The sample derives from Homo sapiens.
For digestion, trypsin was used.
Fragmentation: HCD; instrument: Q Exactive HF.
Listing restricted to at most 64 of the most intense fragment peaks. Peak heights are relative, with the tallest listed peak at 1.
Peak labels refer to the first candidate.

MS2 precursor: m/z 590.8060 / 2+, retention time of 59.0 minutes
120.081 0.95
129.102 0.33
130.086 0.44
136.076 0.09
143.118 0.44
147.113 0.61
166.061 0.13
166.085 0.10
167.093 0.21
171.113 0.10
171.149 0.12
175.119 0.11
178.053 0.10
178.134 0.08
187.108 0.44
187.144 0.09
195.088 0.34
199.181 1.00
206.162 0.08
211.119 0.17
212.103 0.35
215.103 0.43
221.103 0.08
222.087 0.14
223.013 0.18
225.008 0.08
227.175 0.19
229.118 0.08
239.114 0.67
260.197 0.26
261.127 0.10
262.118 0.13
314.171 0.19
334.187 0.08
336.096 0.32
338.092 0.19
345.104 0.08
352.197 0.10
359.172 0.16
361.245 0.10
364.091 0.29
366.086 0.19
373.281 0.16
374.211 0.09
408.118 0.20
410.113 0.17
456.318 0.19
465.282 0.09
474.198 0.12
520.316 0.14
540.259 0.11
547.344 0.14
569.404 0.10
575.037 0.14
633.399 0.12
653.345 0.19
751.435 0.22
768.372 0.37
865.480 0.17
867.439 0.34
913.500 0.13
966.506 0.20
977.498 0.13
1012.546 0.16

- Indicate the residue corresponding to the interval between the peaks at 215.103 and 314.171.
  The spacing of 99.068 matches valine (V), whose residue mass is 99.068.

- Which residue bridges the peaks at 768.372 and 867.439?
  The interval measures 99.067 and matches valine (V), residue mass 99.068.

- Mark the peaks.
  y1 +R = 175.12; y4 +VCY = 540.26; y5 +L = 653.35; y6 +D = 768.37; y7 +V = 867.44; y8 +V = 966.51; b2 +DV = 215.10; b3 +V = 314.17; a2 = 187.11; immonium Y = 136.08

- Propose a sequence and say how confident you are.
  DVVVDLVCYR (99%)

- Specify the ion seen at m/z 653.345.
  m/z 653.345, ion y5, the last 5 residues (LVCYR), charge 1+.

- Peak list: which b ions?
  b2 and b3.

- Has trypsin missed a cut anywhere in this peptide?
  Count: 0.